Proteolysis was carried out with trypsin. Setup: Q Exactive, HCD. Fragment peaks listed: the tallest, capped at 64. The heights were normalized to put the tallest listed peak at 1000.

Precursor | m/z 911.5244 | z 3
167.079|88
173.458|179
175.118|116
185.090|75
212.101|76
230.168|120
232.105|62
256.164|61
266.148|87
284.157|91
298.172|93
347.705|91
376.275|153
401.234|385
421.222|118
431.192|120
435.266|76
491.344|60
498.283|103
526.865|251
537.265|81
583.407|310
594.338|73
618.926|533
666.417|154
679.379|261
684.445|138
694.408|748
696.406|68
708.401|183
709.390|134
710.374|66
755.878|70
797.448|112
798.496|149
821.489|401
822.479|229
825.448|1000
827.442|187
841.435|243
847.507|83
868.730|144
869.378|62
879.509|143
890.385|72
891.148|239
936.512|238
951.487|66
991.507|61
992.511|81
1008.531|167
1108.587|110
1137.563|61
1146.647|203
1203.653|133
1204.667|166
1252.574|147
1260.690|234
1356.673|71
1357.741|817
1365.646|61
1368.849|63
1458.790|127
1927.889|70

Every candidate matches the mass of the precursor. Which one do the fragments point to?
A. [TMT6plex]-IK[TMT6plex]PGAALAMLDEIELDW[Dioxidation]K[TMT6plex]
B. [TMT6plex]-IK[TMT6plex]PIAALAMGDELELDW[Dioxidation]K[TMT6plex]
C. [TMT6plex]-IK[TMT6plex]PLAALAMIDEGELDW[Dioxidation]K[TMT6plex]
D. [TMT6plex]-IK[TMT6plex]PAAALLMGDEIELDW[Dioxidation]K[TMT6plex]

The peptide is [TMT6plex]-IK[TMT6plex]PLAALAMIDEGELDW[Dioxidation]K[TMT6plex] (C). Matching the b and y ions to the spectrum gives 3 for A, 9 for B, 13 for C and 6 for D.

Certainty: 90%
Assigned peaks:
376.275: y1
594.338: y2
951.487: y5
1008.531: y6
1137.563: y7
1252.574: y8
1365.646: y9
491.344: b5++
526.865: b6++
583.407: b7++
618.926: b8++
684.445: b9++
798.496: b11++
991.507: y6-NH3
230.168: intact tag